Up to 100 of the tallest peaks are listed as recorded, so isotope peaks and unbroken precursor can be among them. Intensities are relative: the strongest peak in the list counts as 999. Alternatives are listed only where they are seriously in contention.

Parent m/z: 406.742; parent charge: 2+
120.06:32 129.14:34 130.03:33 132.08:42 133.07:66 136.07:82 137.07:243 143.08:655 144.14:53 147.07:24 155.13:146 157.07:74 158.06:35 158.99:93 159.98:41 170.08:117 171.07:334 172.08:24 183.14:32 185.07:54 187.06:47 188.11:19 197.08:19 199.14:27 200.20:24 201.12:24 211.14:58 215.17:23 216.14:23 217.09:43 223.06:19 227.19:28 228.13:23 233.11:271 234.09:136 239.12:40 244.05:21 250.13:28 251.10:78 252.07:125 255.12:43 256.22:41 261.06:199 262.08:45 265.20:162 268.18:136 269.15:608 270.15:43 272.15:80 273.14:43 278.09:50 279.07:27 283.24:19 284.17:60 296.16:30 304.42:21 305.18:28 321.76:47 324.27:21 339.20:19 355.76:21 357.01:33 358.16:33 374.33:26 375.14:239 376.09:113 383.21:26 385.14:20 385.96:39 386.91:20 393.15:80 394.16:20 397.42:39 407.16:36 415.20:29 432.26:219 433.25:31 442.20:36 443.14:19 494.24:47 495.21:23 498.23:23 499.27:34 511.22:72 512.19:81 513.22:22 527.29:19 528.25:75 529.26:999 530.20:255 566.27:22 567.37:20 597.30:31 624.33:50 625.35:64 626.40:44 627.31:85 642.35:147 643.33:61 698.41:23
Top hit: GLIPYNK[+8.0142] (0.99)
Elemental formula: C32[13C]6H61N7[15N]2O10 | Theoretical neutral mass: 811.4683 Da | Matched intensity: 53% | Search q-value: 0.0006 | Protein match: Elongation factor 1-gamma 2 (TEF4, P36008) | Protein positions: 117-123 | Protein's organism: Saccharomyces cerevisiae | Measured neutral mass: 811.469 Da
Peak annotations: 155.13 y1, 269.15 y2, 432.26 y3, 529.26 y4, 265.20 y4++, 642.35 y5, 171.07 b2, 284.17 b3, 137.07 y1-H2O, 251.10 y2-H2O, 252.07 y2-NH3, 415.20 y3-NH3, 512.19 y4-NH3, 625.35 y5-NH3, 143.08 a2, 136.07 immonium Y, 433.25 y3 iso1, 513.22 y4-NH3 iso1, 530.20 y4 iso1, 643.33 y5 iso1

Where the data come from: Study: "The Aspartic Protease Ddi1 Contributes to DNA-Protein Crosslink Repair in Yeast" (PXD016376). The material is from Saccharomyces cerevisiae. Sample conditions: material: chromatin fraction. The peptides come from proteins digested with trypsin. Note that the data were acquired on Orbitrap Fusion with HCD fragmentation. Expect fragment mass errors of up to 0.5 m/z.